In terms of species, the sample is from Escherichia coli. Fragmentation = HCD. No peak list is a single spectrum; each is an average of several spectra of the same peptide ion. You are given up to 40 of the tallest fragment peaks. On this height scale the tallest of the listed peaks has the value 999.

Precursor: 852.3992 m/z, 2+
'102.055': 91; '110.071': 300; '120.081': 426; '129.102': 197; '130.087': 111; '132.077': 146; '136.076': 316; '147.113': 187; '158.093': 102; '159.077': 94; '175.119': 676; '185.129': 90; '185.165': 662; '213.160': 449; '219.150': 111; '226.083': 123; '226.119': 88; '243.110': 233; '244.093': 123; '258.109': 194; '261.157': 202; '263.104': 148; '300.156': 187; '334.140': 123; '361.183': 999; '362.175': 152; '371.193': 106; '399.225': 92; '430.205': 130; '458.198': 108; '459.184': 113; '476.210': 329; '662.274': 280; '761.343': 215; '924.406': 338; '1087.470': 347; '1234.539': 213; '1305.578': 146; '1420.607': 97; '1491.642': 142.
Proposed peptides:
1. VLADAFYYVGEN[Deamidated]GER (very high, 99%)
PTMs: deamidation on N12 | Monoisotopic mass: 1702.7839 Da | Bonds covered: 11 of 14 | Organism: Escherichia coli
Labelled peaks:
| m/z | ion |
|---|---|
| 102.055 | immonium E |
| 120.081 | immonium F |
| 136.076 | immonium Y |
| 158.093 | y1-NH3 |
| 175.119 | y1 |
| 185.129 | int LA |
| 185.165 | a2 |
| 213.160 | b2 |
| 258.109 | int ADA |
| 300.156 | int LAD |
| 334.140 | int DAF |
| 361.183 | y3 |
| 371.193 | int LADA |
| 399.225 | b4 |
| 458.198 | y4-H2O |
| 459.184 | y4-NH3 |
| 476.210 | y4 |
| 662.274 | y6 |
| 761.343 | y7 |
| 924.406 | y8 |
| 1087.470 | y9 |
| 1234.539 | y10 |
| 1305.578 | y11 |
| 1420.607 | y12 |
| 1491.642 | y13 |